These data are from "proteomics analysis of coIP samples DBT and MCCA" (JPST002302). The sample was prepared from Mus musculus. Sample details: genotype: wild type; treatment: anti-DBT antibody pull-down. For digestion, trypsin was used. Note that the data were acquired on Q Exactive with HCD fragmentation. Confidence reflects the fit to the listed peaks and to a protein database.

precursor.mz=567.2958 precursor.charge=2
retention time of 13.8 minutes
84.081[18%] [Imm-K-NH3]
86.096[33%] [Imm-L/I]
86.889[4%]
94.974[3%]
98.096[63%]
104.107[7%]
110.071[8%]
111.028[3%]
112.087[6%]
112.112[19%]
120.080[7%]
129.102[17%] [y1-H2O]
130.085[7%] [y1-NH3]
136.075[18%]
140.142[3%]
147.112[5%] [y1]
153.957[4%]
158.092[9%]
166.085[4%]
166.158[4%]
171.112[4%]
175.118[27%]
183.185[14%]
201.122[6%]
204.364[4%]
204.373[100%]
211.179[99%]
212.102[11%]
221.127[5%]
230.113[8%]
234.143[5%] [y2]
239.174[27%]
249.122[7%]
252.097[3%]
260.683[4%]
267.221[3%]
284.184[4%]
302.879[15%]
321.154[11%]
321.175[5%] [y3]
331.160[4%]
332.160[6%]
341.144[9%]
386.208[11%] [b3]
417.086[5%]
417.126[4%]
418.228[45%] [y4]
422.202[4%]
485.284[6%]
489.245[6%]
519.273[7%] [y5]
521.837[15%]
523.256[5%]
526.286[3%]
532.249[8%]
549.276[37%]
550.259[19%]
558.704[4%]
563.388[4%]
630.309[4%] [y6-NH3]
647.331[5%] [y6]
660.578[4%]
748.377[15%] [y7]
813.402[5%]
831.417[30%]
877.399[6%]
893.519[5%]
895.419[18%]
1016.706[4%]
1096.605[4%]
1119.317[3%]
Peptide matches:
#1 [+42.0106]-IVMTQTPSSK (prob. 99%)
Formula: C48H84N12O17S
Monoisotopic mass: 1132.5798 Da
Intensity explained: 19%
Backbone bonds with an ion: 7 of 9
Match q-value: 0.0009
Measured neutral mass: 1132.577 Da